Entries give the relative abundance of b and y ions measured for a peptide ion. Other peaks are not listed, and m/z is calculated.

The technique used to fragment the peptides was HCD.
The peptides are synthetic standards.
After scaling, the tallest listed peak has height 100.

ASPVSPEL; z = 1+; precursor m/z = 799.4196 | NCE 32
256.129 4 b3
261.145 6 y2
355.198 11 b4
358.197 100 y3
442.230 11 b5
445.229 41 y4
641.350 23 y6

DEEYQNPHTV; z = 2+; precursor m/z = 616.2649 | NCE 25
118.086 2 y1
219.134 3 y2
245.077 100 b2
348.177 2 y6^2
356.193 35 y3
374.119 93 b3
429.709 6 y7^2
453.246 72 y4
494.230 12 y8^2
537.183 22 b4
557.725 3 b9^2
567.289 61 y5
665.241 12 b5
695.347 55 y6
779.284 12 b6
858.410 78 y7
987.453 50 y8

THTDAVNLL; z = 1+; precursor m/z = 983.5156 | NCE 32
239.114 100 b2
245.186 1 y2
340.162 29 b3
359.229 3 y3
455.188 48 b4
526.226 87 b5
625.294 64 b6
739.337 54 b7
745.409 3 y7
852.421 35 b8
882.468 5 y8

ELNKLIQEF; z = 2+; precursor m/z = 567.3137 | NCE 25
166.086 100 y1
243.134 5 b2
295.129 10 y2
423.187 12 y3
484.774 16 b8^2
598.356 5 b5
711.440 12 b6
839.499 12 b7
891.493 14 y7
968.541 51 b8

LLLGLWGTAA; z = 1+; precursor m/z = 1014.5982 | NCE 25
262.140 7 y3
319.161 5 y4
397.281 52 b4
505.241 93 y5
510.365 50 b5
618.325 12 y6
675.346 14 y7
696.444 100 b6
753.466 34 b7
788.430 36 y8
854.513 41 b8
925.551 56 b9

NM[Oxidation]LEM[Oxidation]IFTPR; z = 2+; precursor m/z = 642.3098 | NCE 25
175.119 4 y1
262.086 100 b2
272.172 58 y2
373.219 61 y3
375.170 23 b3
390.707 1 y6^2
504.212 13 b4
511.771 4 y8^2
520.288 40 y4
585.288 16 y9^2
633.372 21 y5
651.248 9 b5
764.332 13 b6
780.407 35 y6
909.450 65 y7
911.400 13 b7
1012.448 9 b8
1022.534 92 y8

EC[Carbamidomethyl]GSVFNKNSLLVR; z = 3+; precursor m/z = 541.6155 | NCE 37
175.119 54 y1
274.187 25 y2
290.081 9 b2
347.102 2 b3
387.271 62 y3
415.266 17 y7^2
434.134 1 b4
472.288 14 y8^2
500.355 34 y4
545.822 23 y9^2
587.388 76 y5
595.356 8 y10^2
638.872 5 y11^2
667.383 20 y12^2
701.430 100 y6
747.398 4 y13^2
829.525 37 y7
943.568 38 y8
1090.637 27 y9
1189.705 2 y10

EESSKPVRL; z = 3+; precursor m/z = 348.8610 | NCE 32
242.666 9 y4^2
288.203 4 y2
306.713 3 y5^2
350.229 2 y6^2
387.271 12 y3
393.745 6 y7^2
484.324 100 y4
612.419 6 y5
699.451 2 y6

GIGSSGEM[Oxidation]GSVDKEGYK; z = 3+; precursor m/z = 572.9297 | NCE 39
147.113 52 y1
171.113 69 b2
228.134 16 b3
310.176 21 y2
315.166 3 b4
367.198 55 y3
419.719 2 y7^2
463.235 4 y8^2
491.746 14 y9^2
496.240 41 y4
565.263 31 y10^2
611.274 5 b13^2
624.335 55 y5
629.785 6 y11^2
658.295 21 y12^2
701.811 18 y13^2
739.362 61 y6
745.327 8 y14^2
773.838 14 y15^2
838.430 37 y7
925.463 35 y8
982.484 100 y9
1129.519 21 y10
1258.562 2 y11
1315.583 6 y12

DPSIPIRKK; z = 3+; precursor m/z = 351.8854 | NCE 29
147.113 5 y1
213.087 5 b2
272.700 2 y4^2
300.119 2 b3
321.227 100 y5^2
377.769 6 y6^2
421.285 13 y7^2
431.309 3 y3
469.811 5 y8^2
544.393 6 y4
641.446 66 y5
754.530 2 y6
841.562 3 y7

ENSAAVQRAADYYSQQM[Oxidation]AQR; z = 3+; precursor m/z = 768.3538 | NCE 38
175.119 71 y1
244.093 42 b2
303.178 29 y2
331.125 15 b3
374.215 47 y3
521.250 31 y4
649.309 49 y5
777.367 27 y6
856.427 5 b8
864.399 69 y7
866.397 14 y14^2
915.931 14 y15^2
951.450 27 y16^2
986.968 19 y17^2
998.501 100 b10
1027.463 24 y8
1030.484 17 y18^2
1113.528 73 b11
1190.526 12 y9
1276.592 14 b12

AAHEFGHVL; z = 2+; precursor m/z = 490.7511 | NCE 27
132.102 2 y1
143.081 2 b2
231.170 15 y2
280.140 17 b3
368.229 3 y3
375.670 100 b7^2
409.183 8 b4
419.714 53 y7^2
425.204 28 b8^2
455.233 10 y8^2
556.251 3 b5
572.319 9 y5
613.273 11 b6
701.362 13 y6
750.332 42 b7
838.421 6 y7
849.400 1 b8